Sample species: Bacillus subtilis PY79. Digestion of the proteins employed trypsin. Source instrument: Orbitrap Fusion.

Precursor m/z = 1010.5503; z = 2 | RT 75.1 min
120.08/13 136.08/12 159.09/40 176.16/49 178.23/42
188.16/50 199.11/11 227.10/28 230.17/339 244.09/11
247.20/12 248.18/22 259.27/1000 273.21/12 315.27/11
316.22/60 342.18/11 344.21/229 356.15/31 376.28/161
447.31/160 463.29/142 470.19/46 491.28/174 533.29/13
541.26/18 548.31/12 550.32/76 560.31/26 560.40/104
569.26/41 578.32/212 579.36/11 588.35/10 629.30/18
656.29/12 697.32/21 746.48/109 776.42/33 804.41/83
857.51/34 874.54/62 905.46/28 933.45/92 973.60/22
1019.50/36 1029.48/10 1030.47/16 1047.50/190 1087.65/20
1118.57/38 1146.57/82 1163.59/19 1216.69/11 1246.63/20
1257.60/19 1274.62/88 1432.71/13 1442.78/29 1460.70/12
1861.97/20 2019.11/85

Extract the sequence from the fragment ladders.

Charge 2+ and m/z 1010.5503 put the neutral mass of the precursor at 2019.086 Da.

y ladder (C-terminus first), start = water + proton (19.018):
y1 376.28: +357.26 = K(+229.16)
y2 447.31: +71.03 = A
y3 560.40: +113.09 = L/I
y4 746.48: +186.08 = W
y5 874.54: +128.06 = Q
y6 973.60: +99.06 = V
y7 1087.65: +114.05 = N
y8 1216.69: +129.04 = E
y10 1442.78: +226.09 = maybe E + P; order not shown
Gap between the last y ion and the whole peptide (MH+): 577.31 = residues not identified by this step

Take a proton (1.007) as the start and read the b series from the N-terminus:
b1 344.21: +343.20 = N with the terminal +229.16
b2 491.28: +147.07 = F
b3 578.32: +87.04 = S
b5 804.41: +226.09 = maybe E + P; order not shown
b6 933.45: +129.04 = E
b7 1047.50: +114.05 = N
b8 1146.57: +99.07 = V
b9 1274.62: +128.05 = Q
b10 1460.70: +186.08 = W
(MH+ - H2O) less the final b ion: 541.38 = residues not identified by this step

Sequence with mass gaps: (tmt)-NFS(226.09 Da)ENVQWLAK(tmt). Leu and Ile weigh the same, so both are written L.

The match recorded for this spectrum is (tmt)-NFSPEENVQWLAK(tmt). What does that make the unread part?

The gap of 226.09 is PE, calculated 226.095.
Total: 2019.083 Da calculated, 2019.086 Da from the precursor.

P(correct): 99%
Ions assigned:
ion	m/z
y1	376.28
y2	447.31
y3	560.40
y4	746.48
y5	874.54
y6	973.60
y7	1087.65
y8	1216.69
y10	1442.78
b1	344.21
b2	491.28
b3	578.32
b5	804.41
b6	933.45
b7	1047.50
b8	1146.57
b9	1274.62
b10	1460.70
y5-NH3	857.51
b3-H2O	560.31
b7-H2O	1029.48
b7-NH3	1030.47
b9-NH3	1257.60
a1	316.22
a2	463.29
a3	550.32
a5	776.42
a6	905.46
a7	1019.50
a8	1118.57
a9	1246.63
a10	1432.71
int PE-CO	199.11
int PE	227.10
int EN	244.09
int NVQ	342.18
int PEE	356.15
int PEEN	470.19
int PEENV	569.26
int PEENVQ	697.32
immonium F	120.08
immonium W	159.09
cleaved tag	230.17